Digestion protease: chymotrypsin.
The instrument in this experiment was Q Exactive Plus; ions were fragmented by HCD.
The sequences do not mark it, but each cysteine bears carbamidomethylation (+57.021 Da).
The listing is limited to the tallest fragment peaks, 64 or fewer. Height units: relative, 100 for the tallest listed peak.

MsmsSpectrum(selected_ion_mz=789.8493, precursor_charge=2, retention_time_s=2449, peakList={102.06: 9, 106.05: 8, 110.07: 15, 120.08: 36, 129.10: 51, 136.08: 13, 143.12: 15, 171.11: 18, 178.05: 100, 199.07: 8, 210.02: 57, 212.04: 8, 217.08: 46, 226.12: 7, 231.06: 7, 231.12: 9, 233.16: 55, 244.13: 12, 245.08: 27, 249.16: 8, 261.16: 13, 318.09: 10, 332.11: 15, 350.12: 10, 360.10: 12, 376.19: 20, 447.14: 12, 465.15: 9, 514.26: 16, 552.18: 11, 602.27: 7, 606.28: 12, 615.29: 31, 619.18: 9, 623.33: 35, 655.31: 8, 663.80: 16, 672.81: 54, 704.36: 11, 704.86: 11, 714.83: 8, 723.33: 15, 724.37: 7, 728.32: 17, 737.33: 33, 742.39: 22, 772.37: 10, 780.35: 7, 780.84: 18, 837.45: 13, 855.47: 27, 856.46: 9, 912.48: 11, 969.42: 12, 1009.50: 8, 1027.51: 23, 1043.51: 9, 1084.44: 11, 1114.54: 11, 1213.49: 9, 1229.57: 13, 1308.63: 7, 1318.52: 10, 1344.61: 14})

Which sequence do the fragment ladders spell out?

Precursor record: m/z 789.8493 | charge 2+ | neutral mass 1577.684 Da.

y series from the C-terminal end, starting value H2O + H+ (19.018):
y1 106.05: +87.03 = S
y3 350.12: +244.07 = a gap that may be D + E, or M(+15.99) + P (this step gives no order)
y4 465.15: +115.03 = D
y5 552.18: +87.03 = S
y ion 1318.52: +766.34 = an unassigned stretch
Difference between MH+ and the last y ion: 260.17 = a gap that may be F + L/I (this step gives no order)

The b-ion series, read from the N-terminus, with a start of 1.007 (one proton):
b2 261.16: +260.15 = a gap that may be F + L/I (this step gives no order)
b3 376.19: +115.03 = D
b ion 742.39: +366.20 = an unassigned stretch
b ion 855.47: +113.08 = L/I
b ion 912.48: +57.01 = G
b ion 1027.51: +115.03 = D
b ion 1114.54: +87.03 = S
b ion 1229.57: +115.03 = D
b ion 1344.61: +115.04 = tentatively D
The last b ion falls 216.07 short of MH+ minus water, which corresponds to a gap that may be D + T, or E + S (this step gives no order)

Given the precursor mass, the b ion at 1344.61 and the y ion at 106.05 break bonds that are 129.04 apart: E

Sequence with mass gaps: [gap 260.15]D[gap 366.20]LGDSD[gap 115.04]ES. L stands for leucine or isoleucine, which have the same mass.

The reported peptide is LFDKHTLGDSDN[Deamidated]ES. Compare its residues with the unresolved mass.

260.15: LF, 260.152 by calculation
366.20: KHT, 366.202 by calculation
115.04: N[Deamidated], 115.027 by calculation
Its calculated mass is 1577.685 Da, and the precursor gives 1577.684.

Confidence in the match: near certain, 99%
Fragment assignments:
* 233.16 = a2
* 672.81 = b12(2+)
* 217.08 = y2-18
* 120.08 = imm(F)
* 623.33 = b5-18
* 737.33 = b13(2+)
* 615.29 = b11(2+)
* 245.08 = internal N[Deamidated]E
* 855.47 = b7
* 1027.51 = b9
* 742.39 = b6
* 376.19 = b3
* 780.84 = prec-18(2+)
* 171.11 = internal LG
* 728.32 = b13-18(2+)
* 663.80 = b12-18(2+)
* 514.26 = b9(2+)
* 110.07 = imm(H)
* 332.11 = y3-18
* 143.12 = internal LG-28
* 1344.61 = b12
* 1229.57 = b11
* 261.16 = b2
* 837.45 = b7-18
* 360.10 = internal DN[Deamidated]E
* 447.14 = y4-18
* 244.13 = internal DK
* 606.28 = b11-18(2+)
* 552.18 = y5
* 912.48 = b8
* 1114.54 = b10
* 318.09 = internal DSD
* 350.12 = y3
* 1318.52 = y12
* 102.06 = imm(E)
* 465.15 = y4
* 1009.50 = b9-18
* 106.05 = y1
* 724.37 = b6-18
* 602.27 = y11(2+)
* 231.06 = internal DN[Deamidated]